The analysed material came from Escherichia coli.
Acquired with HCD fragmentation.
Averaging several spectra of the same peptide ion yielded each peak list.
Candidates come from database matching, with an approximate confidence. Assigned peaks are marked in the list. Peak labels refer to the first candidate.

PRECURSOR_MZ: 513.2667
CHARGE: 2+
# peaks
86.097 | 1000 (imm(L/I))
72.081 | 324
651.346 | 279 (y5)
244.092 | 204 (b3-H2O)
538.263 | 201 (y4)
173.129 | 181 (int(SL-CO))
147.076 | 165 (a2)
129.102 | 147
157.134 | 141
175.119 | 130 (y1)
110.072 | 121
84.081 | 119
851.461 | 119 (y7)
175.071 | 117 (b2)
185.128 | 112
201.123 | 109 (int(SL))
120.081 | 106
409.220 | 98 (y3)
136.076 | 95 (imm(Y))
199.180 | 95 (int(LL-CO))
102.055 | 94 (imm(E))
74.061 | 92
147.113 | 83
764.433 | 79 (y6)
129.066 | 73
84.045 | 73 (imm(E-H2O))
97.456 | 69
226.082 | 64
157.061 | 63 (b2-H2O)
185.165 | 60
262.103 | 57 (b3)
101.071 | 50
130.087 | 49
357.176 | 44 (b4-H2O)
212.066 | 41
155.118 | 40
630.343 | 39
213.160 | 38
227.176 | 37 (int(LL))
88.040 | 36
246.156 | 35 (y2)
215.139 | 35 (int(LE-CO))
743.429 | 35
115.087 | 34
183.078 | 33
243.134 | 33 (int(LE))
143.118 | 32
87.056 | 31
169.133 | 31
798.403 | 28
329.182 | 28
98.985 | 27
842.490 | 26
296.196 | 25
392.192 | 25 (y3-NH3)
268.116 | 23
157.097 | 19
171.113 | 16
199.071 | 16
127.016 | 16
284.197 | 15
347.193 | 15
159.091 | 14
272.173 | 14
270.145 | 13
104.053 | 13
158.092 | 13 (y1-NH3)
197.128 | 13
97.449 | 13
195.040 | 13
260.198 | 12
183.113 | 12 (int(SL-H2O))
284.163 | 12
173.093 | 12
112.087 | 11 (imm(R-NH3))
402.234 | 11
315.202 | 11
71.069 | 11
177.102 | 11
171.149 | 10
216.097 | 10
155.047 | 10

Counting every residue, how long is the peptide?
Length: 9 residues.

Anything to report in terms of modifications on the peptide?
No.

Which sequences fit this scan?
SSSLLEYAR (99%)

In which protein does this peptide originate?
FMN reductase (NADPH) (ssuE, P80644), residues 16 to 24.